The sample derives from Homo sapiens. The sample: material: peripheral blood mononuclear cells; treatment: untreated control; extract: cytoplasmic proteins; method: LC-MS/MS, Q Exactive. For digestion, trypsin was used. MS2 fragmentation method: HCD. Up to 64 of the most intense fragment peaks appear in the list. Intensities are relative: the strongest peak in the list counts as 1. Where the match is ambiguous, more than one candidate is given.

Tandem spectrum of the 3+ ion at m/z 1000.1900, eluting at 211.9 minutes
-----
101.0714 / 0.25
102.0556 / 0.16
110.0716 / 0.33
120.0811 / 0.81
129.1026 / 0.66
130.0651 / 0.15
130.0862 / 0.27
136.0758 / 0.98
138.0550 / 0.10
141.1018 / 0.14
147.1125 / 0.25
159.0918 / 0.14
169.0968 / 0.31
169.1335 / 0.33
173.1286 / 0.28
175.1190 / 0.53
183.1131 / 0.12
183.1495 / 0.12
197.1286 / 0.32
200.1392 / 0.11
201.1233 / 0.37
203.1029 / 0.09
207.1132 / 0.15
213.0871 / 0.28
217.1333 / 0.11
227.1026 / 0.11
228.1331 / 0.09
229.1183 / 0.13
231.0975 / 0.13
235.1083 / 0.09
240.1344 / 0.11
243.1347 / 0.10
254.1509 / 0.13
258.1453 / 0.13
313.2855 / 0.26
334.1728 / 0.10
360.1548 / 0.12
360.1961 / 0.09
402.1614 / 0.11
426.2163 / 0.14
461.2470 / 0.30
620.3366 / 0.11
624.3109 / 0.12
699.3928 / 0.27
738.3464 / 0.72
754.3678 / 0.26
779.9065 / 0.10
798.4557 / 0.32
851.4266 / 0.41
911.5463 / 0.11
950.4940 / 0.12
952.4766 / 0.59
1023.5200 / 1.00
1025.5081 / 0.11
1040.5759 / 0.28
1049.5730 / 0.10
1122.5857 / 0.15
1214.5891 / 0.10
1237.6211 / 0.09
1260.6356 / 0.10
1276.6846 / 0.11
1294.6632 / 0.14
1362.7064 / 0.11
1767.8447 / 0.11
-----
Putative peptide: RFGPLQVLETYGLTEGNVATINYTGQR with an M+1 precursor
How sure: fairly confident, 85%
Modified residues: none
Chemical formula: C133H209N37O42
Backbone bonds with an ion: 13 of 26
Source protein: Long-chain fatty acid transport protein 3 (SLC27A3, Q5K4L6)
Residues whose order the peaks leave open: R1-Q6, T10-N17, G25-Q26
Fragment ions:
mz,ion
1023.52,y9
136.08,imm Y
120.08,imm F
738.35,y6
952.48,y8
175.12,y1
851.43,y7
798.46,b7
461.25,y4
1040.58,b9
213.09,int. ET-H2O
699.39,b6
101.07,imm Q
102.06,imm E
1122.59,y10
426.22,y7++
231.10,int. ET
624.31,y5
402.16,int. TEGN
911.55,b8
200.14,int. QV-CO
243.13,int. LE
1260.64,b23-NH3++
334.17,int. YGL
779.91,b14-NH3++
228.13,int. QV
360.20,y3
203.10,int. ET-CO